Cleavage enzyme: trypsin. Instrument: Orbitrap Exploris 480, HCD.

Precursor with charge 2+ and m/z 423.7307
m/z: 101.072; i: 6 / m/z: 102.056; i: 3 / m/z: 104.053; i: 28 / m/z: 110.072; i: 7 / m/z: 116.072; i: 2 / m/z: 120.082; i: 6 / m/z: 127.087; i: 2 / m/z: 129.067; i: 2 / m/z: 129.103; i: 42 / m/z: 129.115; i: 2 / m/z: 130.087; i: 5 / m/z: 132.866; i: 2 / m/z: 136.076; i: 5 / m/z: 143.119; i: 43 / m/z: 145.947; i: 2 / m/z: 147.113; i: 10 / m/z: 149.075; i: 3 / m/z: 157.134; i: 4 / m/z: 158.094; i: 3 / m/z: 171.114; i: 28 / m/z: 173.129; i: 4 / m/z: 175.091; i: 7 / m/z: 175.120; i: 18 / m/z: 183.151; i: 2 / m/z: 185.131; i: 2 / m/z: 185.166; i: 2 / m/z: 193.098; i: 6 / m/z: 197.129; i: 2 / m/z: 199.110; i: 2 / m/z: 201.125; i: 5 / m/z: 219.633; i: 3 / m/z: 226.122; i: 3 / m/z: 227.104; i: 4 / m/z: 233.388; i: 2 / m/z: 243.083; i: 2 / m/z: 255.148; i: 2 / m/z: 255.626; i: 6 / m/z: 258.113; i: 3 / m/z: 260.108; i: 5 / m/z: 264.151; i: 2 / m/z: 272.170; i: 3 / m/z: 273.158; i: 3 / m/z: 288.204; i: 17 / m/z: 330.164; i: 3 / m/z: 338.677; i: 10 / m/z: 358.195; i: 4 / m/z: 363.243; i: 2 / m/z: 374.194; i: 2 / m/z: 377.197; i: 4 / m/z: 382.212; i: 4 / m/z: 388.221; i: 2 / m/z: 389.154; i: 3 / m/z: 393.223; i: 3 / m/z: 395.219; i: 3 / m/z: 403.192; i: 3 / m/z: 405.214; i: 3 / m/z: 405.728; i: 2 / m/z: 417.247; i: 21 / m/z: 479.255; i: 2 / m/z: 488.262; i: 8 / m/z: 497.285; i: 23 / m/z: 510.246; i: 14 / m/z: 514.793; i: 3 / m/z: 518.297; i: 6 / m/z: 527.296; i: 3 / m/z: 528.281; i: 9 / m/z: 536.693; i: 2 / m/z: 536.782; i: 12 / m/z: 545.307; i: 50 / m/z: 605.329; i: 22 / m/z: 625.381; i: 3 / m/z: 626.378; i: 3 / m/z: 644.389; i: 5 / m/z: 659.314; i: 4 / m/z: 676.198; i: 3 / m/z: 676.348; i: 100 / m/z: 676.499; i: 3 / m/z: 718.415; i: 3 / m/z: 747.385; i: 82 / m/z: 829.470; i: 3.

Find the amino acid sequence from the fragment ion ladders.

The precursor, m/z 423.7307 with charge state 2+, has neutral mass 845.447 Da.

Starting from water plus a proton (19.018), the y series reads from the C-terminus:
y1 175.120: +156.102 = R
y2 288.204: +113.084 = L/I
y3 417.247: +129.043 = E
y4 545.307: +128.060 = Q
y5 676.348: +131.041 = M
y6 747.385: +71.037 = A
Last y ion to MH+: 99.07 = V

VAMQELR is the matched peptide, and its calculated mass is 845.443 Da. Telling L from I takes more than these masses.

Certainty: 99%
Peak annotations: y5+ = 676.348; y6+ = 747.385; y4+ = 545.307; a2+ = 143.119; immonium M = 104.053; b2+ = 171.114; y3+ = 417.247; y1+ = 175.120; y2+ = 288.204; y5++ = 338.677; y4-NH3+ = 528.281; immonium Q = 101.072; internal MQ = 260.108; y5-NH3++ = 330.164; y4-H2O+ = 527.296; internal MQE = 389.154; y1-NH3+ = 158.094; immonium E = 102.056; y4++ = 273.158; y6++ = 374.194; immonium R = 129.115; y4-H2O++ = 264.151